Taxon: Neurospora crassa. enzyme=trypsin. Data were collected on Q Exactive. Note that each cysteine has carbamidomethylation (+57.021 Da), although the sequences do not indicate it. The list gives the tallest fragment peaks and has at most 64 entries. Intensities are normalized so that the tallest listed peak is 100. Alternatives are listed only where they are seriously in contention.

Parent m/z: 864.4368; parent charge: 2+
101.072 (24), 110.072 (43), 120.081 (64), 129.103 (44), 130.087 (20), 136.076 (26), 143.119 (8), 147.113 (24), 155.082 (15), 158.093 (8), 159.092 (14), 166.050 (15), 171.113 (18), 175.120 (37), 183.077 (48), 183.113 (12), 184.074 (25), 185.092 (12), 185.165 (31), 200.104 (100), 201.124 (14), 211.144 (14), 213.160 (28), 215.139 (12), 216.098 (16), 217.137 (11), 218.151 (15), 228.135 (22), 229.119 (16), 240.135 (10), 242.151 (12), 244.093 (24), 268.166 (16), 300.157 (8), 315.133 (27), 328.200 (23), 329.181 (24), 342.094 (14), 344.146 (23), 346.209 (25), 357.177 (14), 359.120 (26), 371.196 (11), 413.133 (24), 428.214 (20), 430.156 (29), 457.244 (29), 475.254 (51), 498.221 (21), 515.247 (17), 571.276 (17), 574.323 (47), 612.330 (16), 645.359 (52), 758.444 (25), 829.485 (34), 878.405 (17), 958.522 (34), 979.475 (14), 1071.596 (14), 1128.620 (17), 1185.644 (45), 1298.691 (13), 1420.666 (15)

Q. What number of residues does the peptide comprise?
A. Length: 17 residues.

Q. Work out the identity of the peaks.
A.
147.113  y1
218.151  y2
346.209  y3
475.254  y4
574.323  y5
645.359  y6
758.444  y7
829.485  y8
958.522  y9
1071.596  y10
1128.620  y11
1185.644  y12
200.104  b2
315.133  b3
430.156  b4
129.103  y1-H2O
130.087  y1-NH3
201.124  y2-NH3
328.200  y3-H2O
329.181  y3-NH3
457.244  y4-H2O
183.077  b2-NH3
413.133  b4-NH3
143.119  int. LG-CO
171.113  int. LG
216.098  int. QD-CO
228.135  int. LGG
229.119  int. DL
244.093  int. QD
300.157  int. GLE
344.146  int. DDL
357.177  int. VEQ
359.120  int. QDD
371.196  int. GLEA
428.214  int. AVEQ
101.072  immonium Q

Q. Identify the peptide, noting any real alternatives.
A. AQDDLGGLEALAVEQAK
Confidence in the match: 0.90
Alternative assignments: nothing close

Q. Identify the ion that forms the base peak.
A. m/z 200.104 is assigned as b2, that is, the first 2 residues (AQ), charge 1+.

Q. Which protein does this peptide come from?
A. Mitochondrial fusion and transport protein Ugo1 (NCU07793, Q1K636), residues 109 to 125.

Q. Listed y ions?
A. y1, y2, y3, y4, y5, y6, y7, y8, y9, y10, y11 and y12.